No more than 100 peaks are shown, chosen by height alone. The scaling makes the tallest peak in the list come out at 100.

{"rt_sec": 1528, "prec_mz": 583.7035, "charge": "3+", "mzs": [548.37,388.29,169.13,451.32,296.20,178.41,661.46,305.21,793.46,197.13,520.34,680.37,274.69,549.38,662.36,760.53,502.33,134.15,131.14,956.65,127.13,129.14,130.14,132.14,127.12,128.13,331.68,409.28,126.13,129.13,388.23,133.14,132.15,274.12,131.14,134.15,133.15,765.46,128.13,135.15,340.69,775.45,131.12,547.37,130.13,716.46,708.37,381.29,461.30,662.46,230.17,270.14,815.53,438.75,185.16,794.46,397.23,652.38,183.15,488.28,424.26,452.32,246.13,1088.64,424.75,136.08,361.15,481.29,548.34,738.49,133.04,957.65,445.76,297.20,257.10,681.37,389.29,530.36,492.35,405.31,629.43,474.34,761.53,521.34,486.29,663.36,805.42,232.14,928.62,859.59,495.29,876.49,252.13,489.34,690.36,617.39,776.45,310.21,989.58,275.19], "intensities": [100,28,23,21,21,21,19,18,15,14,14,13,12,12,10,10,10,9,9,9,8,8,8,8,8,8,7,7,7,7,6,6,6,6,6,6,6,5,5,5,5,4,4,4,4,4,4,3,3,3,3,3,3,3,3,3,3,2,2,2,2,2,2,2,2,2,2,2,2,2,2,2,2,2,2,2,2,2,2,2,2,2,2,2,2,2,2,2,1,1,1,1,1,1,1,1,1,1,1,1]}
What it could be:
#1 IC[+57.0215]SK[+304.2071]PVVLPK[+304.2071], probability 0.99
Modifications: carbamidomethylation on C2, a TMTpro tag on K4 and a TMTpro tag on K10; Chemical formula: C68[13C]14H143N15[15N]4O19S; Theoretical neutral mass: 1748.0879 Da; Share of listed intensity explained: 80%; Protein match: DNA-dependent protein kinase catalytic subunit (PRKDC, P78527); Location: 490-499; Neutral mass: 1748.089 Da
Annotation:
mz,ion
548.37,y2
169.13,int. PV-CO
451.32,y1
296.20,int. PVV
661.46,y3
305.21,cleaved tag
793.46,b4
197.13,int. PV
520.34,int. SK[+304.2071]
680.37,int. C[+57.0215]SK[+304.2071]
274.69,y2++
549.38,y2 isotope
662.36,int. C[+57.0215]SK[+304.2071]-H2O
760.53,y4
502.33,int. SK[+304.2071]-H2O
134.15,reporter ion
131.14,reporter ion
956.65,y6
127.13,reporter ion
129.14,reporter ion
130.14,reporter ion
132.14,reporter ion
127.12,reporter ion
128.13,reporter ion
409.28,int. PVVL
126.13,reporter ion
129.13,reporter ion
388.23,b4-H2O++
133.14,reporter ion
132.15,reporter ion
274.12,b2
131.14,reporter ion
134.15,reporter ion
133.15,reporter ion
765.46,a4
128.13,reporter ion
135.15,reporter ion
775.45,b4-H2O
130.13,reporter ion
716.46,int. SK[+304.2071]PV
662.46,y3 isotope
794.46,b4 isotope
397.23,b4++
452.32,y1 isotope
246.13,a2
1088.64,b7
361.15,b3
738.49,y8++
133.04,imm(C(cam))
957.65,y6 isotope
445.76,b5++
297.20,int. PVV isotope
681.37,int. C[+57.0215]SK[+304.2071] isotope
530.36,y2-H2O
492.35,int. SK[+304.2071]-CO
629.43,int. K[+304.2071]PV
761.53,y4 isotope
521.34,int. SK[+304.2071] isotope
486.29,b6-H2O++
663.36,int. C[+57.0215]SK[+304.2071]-H2O isotope
859.59,y5
495.29,b6++
617.39,int. SK[+304.2071]P
776.45,b4-H2O isotope
310.21,int. VLP
989.58,b6
275.19,y2++ isotope

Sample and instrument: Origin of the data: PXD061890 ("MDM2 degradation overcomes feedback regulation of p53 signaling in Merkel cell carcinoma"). The specimen is from Homo sapiens. Enzymatic digestion was performed using trypsin. Note that the data were acquired on Orbitrap Fusion Lumos with HCD fragmentation.